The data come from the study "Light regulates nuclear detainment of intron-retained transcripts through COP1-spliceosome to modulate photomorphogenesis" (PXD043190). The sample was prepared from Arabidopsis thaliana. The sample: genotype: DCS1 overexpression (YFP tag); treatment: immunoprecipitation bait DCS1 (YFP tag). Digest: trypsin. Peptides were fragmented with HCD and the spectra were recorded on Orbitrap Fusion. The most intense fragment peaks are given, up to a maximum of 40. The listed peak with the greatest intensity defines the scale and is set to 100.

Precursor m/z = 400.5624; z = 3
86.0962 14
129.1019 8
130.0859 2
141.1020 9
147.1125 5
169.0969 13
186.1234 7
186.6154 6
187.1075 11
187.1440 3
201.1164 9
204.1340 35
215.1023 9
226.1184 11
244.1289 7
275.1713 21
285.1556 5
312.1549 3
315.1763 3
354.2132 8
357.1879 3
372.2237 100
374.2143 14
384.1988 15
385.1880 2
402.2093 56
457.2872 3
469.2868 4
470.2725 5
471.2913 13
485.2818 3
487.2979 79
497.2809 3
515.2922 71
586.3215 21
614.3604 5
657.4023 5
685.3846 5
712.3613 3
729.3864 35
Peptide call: RTGSIVDVPAGK
Chance of being right: 99%
Could also be: n/a
Modifications: none | Calculated mass: 1198.6670 Da | Precursor mass error: -1.3 ppm | Residues the ladder does not order: R1-G3
Assignments:
86.0962 14 immonium L/I
129.1019 8 y(1)-H2O
130.0859 2 y(1)-NH3
141.1020 9 internal-PA-CO
147.1125 5 y(1)
169.0969 13 internal-PA
186.1234 7 y(2)-H2O
186.6154 6 y(4)^2
187.1075 11 y(2)-NH3
187.1440 3 none
201.1164 9 none
204.1340 35 y(2)
215.1023 9 internal-VD
226.1184 11 internal-PAG
244.1289 7 none
275.1713 21 y(3)
285.1556 5 none
312.1549 3 internal-DVP
315.1763 3 b(3)
354.2132 8 y(4)-H2O
357.1879 3 none
372.2237 100 y(4)
374.2143 14 a(4)
384.1988 15 b(4)-H2O
385.1880 2 none
402.2093 56 b(4)
457.2872 3 none
469.2868 4 none
470.2725 5 none
471.2913 13 y(5)
485.2818 3 none
487.2979 79 a(5)
497.2809 3 b(5)-H2O
515.2922 71 b(5)
586.3215 21 y(6)
614.3604 5 b(6)
657.4023 5 none
685.3846 5 y(7)
712.3613 3 b(7)-NH3
729.3864 35 b(7)